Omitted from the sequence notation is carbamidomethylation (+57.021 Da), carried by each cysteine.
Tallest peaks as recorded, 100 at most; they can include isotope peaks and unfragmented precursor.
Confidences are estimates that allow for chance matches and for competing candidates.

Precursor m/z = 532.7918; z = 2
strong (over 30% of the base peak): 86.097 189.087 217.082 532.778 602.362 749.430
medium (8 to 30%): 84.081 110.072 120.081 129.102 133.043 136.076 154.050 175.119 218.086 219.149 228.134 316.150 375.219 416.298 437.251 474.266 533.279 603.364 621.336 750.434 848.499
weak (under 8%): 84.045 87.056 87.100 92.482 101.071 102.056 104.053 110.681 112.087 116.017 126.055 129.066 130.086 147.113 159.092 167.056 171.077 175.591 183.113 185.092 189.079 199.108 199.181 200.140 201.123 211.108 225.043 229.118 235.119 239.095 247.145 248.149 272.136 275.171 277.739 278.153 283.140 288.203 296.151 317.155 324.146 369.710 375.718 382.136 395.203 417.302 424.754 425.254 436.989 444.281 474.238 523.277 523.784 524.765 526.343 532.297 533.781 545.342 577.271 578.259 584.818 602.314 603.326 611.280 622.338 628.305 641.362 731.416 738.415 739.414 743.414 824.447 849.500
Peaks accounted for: 147.11 [y1 +K], 416.30 [y3 +LR], 545.34 [y4 +E], 602.36 [y5 +G], 749.43 [y6 +F], 375.22 [y6++], 848.50 [y7 +V], 424.75 [y7++], 217.08 [b2 +SE], 316.15 [b3 +V], 129.10 [y1-H2O], 130.09 [y1-NH3], 731.42 [y6-H2O], 189.09 [a2], 523.78 [precursor-H2O++], 201.12 [int. EV-CO], 211.11 [int. EV-H2O], 219.15 [int. VF-CO], 229.12 [int. EV], 247.15 [int. VF], 84.05 [E-H2O immonium], 84.08 [K-NH3 immonium], 86.10 [L/I immonium], 102.06 [E immonium], 112.09 [R-NH3 immonium], 120.08 [F immonium], 87.10 [L/I immonium iso1], 218.09 [b2 iso1], 317.16 [b3 iso1], 375.72 [y6++ iso1], 417.30 [y3 iso1], 425.25 [y7++ iso1], 603.36 [y5 iso1], 750.43 [y6 iso1], 849.50 [y7 iso1]
Best candidate: SEVFGELRK
Probability: 0.99
PTMs: none | Theoretical neutral mass: 1063.5662 Da | Residues whose order the peaks leave open: S1-E2, L7-R8

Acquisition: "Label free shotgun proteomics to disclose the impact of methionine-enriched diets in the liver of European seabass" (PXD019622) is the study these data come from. Taxon: Dicentrarchus labrax. Conditions of this sample: material: liver; time: 85 days of feeding. The peptides result from digestion with trypsin. Acquisition was done on Q Exactive.